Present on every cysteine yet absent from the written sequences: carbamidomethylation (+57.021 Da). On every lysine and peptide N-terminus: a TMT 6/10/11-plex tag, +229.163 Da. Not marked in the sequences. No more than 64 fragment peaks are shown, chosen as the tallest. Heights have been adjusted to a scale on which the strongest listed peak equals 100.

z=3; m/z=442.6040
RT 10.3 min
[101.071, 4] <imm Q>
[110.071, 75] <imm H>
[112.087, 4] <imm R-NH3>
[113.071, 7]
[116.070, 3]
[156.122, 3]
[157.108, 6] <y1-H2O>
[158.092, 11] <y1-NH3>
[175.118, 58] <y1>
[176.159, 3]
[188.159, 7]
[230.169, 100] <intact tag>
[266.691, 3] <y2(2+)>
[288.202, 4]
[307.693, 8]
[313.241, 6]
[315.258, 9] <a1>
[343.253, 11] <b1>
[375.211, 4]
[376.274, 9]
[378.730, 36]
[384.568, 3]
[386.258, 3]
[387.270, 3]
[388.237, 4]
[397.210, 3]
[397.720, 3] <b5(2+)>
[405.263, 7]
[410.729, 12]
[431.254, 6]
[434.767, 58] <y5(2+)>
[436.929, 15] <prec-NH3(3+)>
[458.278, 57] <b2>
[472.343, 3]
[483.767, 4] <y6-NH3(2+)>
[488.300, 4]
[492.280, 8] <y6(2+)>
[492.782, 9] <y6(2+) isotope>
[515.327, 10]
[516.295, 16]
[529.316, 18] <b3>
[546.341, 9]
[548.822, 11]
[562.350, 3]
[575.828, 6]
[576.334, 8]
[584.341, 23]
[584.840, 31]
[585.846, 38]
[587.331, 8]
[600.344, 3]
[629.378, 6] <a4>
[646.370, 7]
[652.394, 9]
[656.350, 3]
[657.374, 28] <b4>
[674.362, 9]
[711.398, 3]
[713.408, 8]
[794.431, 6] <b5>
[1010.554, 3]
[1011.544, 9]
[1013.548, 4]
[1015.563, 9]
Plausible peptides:
1) IDAQHKR (99%)
Molecular formula: C52[13C]8H102N16[15N]2O15
Calculated mass: 1324.7981 Da
Precursor mass error: -6.0 ppm
Bonds covered: 6 of 6
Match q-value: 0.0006
Taxon: Mus musculus
Neutral mass: 1324.790 Da
Order not shown by the fragments: none

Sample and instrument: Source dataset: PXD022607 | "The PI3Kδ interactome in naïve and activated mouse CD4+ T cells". Organism of origin: Mus musculus. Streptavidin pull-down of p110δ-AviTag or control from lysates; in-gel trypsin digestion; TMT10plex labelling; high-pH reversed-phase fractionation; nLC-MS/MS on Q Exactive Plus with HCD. The digest was prepared with trypsin. How were the spectra acquired? On Q Exactive Plus, using HCD.